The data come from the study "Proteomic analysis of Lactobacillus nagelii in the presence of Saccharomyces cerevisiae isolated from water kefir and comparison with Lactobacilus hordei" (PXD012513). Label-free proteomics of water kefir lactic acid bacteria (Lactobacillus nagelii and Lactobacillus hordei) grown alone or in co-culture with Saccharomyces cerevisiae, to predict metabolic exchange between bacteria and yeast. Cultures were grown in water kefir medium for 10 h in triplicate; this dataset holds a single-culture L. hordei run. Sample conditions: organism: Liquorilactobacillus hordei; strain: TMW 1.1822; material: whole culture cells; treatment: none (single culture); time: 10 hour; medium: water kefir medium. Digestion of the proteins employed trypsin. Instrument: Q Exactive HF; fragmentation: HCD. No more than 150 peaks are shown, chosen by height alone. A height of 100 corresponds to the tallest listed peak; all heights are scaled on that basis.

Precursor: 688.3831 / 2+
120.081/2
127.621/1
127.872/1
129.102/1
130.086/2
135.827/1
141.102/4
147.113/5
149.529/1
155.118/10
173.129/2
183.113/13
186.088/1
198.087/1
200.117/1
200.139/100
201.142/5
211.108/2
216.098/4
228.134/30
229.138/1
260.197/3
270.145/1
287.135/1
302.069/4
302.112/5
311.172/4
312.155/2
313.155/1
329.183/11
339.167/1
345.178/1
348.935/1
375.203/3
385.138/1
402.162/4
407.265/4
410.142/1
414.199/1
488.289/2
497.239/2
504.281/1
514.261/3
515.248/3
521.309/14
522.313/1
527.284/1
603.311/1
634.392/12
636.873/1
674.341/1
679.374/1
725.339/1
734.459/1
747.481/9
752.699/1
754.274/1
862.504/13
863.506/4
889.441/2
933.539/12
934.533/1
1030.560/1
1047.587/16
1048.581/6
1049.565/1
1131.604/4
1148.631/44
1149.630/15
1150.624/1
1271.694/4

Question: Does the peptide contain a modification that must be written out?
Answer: Modifications to report: none.

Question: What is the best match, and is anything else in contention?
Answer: NITNADIINFIK
Estimated confidence: high
Runners-up: none close

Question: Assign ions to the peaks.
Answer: {"120.081": "imm. F", "129.102": "y_1-H2O+", "130.086": "y_1-NH3+", "147.113": "y_1+", "186.088": "NA internal", "198.087": "TN-H2O internal", "200.139": "a_2+", "201.142": "a_2+ isotope", "211.108": "b_2-NH3+", "216.098": "TN internal", "228.134": "b_2+", "229.138": "b_2+ isotope", "260.197": "y_2+", "287.135": "TNA internal", "311.172": "b_3-H2O+", "312.155": "b_3-NH3+", "329.183": "b_3+", "375.203": "INF internal", "402.162": "TNAD internal", "407.265": "y_3+", "414.199": "NADI internal", "488.289": "IINF internal", "497.239": "b_5-NH3+", "504.281": "y_4-NH3+", "514.261": "b_5+", "521.309": "y_4+", "522.313": "y_4+ isotope", "634.392": "y_5+", "679.374": "precursor-H2O++", "747.481": "y_6+", "862.504": "y_7+", "863.506": "y_7+ isotope", "933.539": "y_8+", "1030.560": "y_9-NH3+", "1047.587": "y_9+", "1048.581": "y_9+ isotope", "1131.604": "y_10-NH3+", "1148.631": "y_10+", "1149.630": "y_10+ isotope", "1150.624": "y_10+ 2nd isotope"}

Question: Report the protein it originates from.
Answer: Phenylalanine--tRNA ligase beta subunit (pheT, A0A3Q8C9C8, Liquorilactobacillus hordei), residues 725 to 736.